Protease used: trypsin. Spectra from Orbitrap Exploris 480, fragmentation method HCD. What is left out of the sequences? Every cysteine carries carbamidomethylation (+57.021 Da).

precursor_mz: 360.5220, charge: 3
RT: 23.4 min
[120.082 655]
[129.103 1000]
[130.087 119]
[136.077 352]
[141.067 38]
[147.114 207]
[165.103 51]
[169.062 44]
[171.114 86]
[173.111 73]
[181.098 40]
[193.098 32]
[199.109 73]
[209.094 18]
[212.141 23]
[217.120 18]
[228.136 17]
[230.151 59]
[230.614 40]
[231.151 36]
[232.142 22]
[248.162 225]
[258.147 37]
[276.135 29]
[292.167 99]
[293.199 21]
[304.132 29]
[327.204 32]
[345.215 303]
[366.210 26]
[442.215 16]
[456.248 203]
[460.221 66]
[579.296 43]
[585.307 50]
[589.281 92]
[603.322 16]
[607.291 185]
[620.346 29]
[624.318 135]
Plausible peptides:
1. [Glu->pyro-Glu]-EGYKFQPTK (70%)
2. anything else (30%)
Measured neutral mass: 1078.544 Da
Marked peaks: Imm-F at 120.082; y1-H2O at 129.103; y1-NH3 at 130.087; Imm-Y at 136.077; a2 at 141.067; y1 at 147.114; b2 at 169.062; internal-PT-CO at 171.114; y3²⁺ at 173.111; internal-PT-H2O at 181.098; internal-PT at 199.109; y4-H2O²⁺ at 228.136; y2-H2O at 230.151; b4²⁺ at 230.614; y2 at 248.162; internal-FQ at 276.135; internal-YK at 292.167; a3 at 304.132; y3-H2O at 327.204; y3 at 345.215; y6-NH3²⁺ at 366.210; b4-H2O at 442.215; b4 at 460.221; a5 at 579.296; b5-H2O at 589.281; y5-NH3 at 603.322; b5 at 607.291; y5 at 620.346